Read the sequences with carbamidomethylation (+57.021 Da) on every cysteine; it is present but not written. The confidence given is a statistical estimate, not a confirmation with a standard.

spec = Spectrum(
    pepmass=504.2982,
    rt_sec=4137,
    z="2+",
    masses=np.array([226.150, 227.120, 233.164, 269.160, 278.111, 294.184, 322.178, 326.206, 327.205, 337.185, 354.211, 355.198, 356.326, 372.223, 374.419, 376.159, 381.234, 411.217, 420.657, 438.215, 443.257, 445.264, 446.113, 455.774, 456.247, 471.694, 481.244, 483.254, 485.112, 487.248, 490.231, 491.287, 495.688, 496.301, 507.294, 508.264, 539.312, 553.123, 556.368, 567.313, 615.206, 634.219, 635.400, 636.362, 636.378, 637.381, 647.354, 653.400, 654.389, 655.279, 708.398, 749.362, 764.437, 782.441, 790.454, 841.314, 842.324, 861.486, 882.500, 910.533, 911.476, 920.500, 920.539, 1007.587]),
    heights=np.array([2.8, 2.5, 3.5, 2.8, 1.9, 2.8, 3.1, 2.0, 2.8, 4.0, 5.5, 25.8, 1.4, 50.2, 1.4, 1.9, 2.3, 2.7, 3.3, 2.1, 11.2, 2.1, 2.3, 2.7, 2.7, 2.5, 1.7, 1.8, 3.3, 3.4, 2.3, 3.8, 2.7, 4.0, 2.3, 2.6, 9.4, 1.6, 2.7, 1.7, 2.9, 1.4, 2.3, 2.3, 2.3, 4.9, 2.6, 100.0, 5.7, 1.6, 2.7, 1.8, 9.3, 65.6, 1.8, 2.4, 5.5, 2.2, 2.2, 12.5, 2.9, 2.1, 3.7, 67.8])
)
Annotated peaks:
372.223,y4
443.257,y5 +A
653.400,y7 +PI
327.205,y7^2
782.441,y8 +E
910.533,y9 +K
455.774,y9^2
355.198,b3 +PKE
636.378,b6 +PIA
790.454,b8 +PG
861.486,b9 +A
539.312,y6-17
764.437,y8-18
337.185,b3-18
1007.587,precursor
507.294,internal PIAPGA
Matches:
- PKEPIAPGAK (confidence 99%)
Chemical formula: C46H78N12O13; Precursor mass error: +0.7 ppm; Cleavages seen: 7 of 9; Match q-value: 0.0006; Precursor neutral mass: 1006.582 Da; Termini: one end was not made by the enzyme; Residues the ladder does not order: P4-I5, P7-G8

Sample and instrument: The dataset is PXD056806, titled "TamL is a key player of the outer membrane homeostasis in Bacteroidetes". In terms of species, the sample is from Flavobacterium johnsoniae. Recorded for this sample: medium: CYE medium. The digest was prepared with trypsin. Instrument | timsTOF Pro.